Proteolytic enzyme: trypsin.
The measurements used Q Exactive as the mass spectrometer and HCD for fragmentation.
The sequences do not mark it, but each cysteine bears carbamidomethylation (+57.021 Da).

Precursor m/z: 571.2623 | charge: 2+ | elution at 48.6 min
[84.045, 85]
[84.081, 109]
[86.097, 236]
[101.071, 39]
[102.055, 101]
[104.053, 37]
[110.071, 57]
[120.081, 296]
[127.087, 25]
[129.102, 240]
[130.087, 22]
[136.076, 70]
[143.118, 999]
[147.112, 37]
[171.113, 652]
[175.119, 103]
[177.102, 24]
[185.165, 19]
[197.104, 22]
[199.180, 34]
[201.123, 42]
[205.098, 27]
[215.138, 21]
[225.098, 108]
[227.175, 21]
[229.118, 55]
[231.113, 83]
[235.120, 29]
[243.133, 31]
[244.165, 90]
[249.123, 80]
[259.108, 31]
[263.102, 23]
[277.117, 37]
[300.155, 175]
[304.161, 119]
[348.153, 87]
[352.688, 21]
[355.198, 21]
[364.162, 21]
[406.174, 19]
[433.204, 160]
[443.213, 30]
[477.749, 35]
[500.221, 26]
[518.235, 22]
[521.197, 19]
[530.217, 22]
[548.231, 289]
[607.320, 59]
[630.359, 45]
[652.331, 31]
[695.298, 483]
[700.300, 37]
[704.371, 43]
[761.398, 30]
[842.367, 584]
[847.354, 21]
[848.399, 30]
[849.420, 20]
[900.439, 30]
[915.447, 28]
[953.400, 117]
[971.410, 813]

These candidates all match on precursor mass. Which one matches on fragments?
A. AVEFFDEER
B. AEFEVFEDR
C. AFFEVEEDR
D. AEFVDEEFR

Candidate A, AVEFFDEER. Matched b and y ions: 10 for A, 2 for B, 2 for C and 3 for D.

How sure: near certain
Marked peaks: 175.119 [y1] | 304.161 [y2] | 433.204 [y3] | 548.231 [y4] | 695.298 [y5] | 348.153 [y5++] | 842.367 [y6] | 971.410 [y7] | 171.113 [b2] | 300.155 [b3] | 530.217 [y4-H2O] | 953.400 [y7-H2O] | 143.118 [a2] | 201.123 [int. VE-CO] | 229.118 [int. VE] | 249.123 [int. EF-CO] | 259.108 [int. EF-H2O] | 263.102 [int. FD] | 277.117 [int. EF] | 84.045 [E-H2O immonium] | 102.055 [E immonium] | 120.081 [F immonium]
Further peaks fit a co-eluting peptide: SHGFAAEFKLVDQSGPPHEPK, charge 4, m/z 570.29; its peaks: 147.112 [y1] | 225.098 [b2] | 244.165 [y2] | 500.221 [b5] | 607.320 [y5] | 700.300 [b7] | 704.371 [y6] | 761.398 [y7]